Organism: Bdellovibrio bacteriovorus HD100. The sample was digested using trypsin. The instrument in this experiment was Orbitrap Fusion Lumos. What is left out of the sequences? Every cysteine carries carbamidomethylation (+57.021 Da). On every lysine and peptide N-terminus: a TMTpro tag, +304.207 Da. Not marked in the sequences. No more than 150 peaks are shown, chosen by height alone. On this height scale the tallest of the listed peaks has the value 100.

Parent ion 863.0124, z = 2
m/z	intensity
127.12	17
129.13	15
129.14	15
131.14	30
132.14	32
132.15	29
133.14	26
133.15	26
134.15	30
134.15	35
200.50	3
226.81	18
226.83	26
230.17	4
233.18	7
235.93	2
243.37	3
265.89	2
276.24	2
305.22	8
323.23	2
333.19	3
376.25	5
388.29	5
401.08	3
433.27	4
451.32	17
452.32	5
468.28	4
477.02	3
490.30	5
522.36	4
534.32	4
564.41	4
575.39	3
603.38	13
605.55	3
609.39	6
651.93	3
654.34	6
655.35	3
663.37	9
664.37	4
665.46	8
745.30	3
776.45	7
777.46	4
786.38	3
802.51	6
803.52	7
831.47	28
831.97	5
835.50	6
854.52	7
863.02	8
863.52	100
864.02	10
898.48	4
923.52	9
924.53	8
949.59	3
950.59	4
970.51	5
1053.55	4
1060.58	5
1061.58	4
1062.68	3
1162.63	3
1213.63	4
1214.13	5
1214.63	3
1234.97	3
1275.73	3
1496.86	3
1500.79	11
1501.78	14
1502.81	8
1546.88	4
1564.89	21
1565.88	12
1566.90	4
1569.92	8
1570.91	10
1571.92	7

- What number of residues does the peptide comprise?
  Residue count: 10.

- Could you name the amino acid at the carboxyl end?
  K (lysine).

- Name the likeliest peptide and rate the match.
  AGTEIFHTLK
Probability: 99%

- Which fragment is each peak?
  127.12 → tag reporter
129.13 → tag reporter
129.14 → tag reporter
131.14 → tag reporter
132.14 → tag reporter
132.15 → tag reporter
133.14 → tag reporter
133.15 → tag reporter
134.15 → tag reporter
134.15 → tag reporter
305.22 → intact tag
376.25 → b1
433.27 → b2
451.32 → y1
452.32 → y1 iso1
534.32 → b3
564.41 → y2
663.37 → b4
664.37 → b4 iso1
665.46 → y3
776.45 → b5
777.46 → b5 iso1
802.51 → y4
854.52 → p-NH3^2
863.02 → p^2
923.52 → b6
924.53 → b6 iso1
949.59 → y5
1060.58 → b7
1061.58 → b7 iso1
1275.73 → y8-NH3